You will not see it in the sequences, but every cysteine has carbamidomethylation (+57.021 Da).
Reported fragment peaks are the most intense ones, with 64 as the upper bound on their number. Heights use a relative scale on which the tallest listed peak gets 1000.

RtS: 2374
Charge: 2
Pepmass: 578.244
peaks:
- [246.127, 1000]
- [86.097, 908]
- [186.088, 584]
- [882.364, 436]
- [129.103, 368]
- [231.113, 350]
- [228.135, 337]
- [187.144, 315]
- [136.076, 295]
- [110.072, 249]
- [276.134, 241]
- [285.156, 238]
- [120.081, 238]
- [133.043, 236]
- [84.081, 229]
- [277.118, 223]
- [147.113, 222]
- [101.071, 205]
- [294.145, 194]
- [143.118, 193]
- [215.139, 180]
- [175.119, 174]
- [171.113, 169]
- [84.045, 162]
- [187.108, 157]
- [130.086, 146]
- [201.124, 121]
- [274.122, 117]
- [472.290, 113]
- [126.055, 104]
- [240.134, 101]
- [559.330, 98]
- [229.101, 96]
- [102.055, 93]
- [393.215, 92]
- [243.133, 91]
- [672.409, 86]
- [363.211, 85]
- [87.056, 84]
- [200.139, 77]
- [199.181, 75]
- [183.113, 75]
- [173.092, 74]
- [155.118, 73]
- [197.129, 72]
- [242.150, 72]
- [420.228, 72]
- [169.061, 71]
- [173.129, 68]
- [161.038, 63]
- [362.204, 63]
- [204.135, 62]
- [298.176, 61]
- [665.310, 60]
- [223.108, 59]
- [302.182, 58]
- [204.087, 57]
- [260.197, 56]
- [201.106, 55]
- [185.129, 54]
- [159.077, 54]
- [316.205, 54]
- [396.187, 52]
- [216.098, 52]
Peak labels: y1 (147.113), y2 (260.197), y3 (420.228), y4++ (276.134), y5 (665.310), y7 (882.364), b2 (274.122), y1-H2O (129.103), y1-NH3 (130.086), a1 (133.043), a2 (246.127), imm K-NH3 (84.081), imm L/I (86.097), imm N (87.056)
Interpretation: CIGCNMCIK - confident, 99%
Mods: only the fixed ones
Calculated mass: 1154.4705 Da
Matched intensity: 38%
Bonds covered: 6 of 8
Protein match: Fe-hydrogenase-1 (GL50803_006304, E2RU13)
Taxon: Giardia intestinalis
Measured neutral mass: 1154.473 Da
Stretches of unproven order: C1-I2, G3-C4

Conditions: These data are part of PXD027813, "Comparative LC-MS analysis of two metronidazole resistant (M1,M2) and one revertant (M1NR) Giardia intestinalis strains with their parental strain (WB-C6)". The analysed material came from Giardia lamblia ATCC 50803. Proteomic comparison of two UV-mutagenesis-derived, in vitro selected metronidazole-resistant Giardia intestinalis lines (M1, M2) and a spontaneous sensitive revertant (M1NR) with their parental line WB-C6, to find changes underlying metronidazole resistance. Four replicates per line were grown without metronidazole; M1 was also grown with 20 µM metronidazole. Sample conditions: material: trophozoite cells; medium: TYI-S-33; strain: WB-C6; genotype: parental, metronidazole sensitive. Digestion protease: trypsin. Acquisition details: instrument Q Exactive Plus, fragmentation HCD.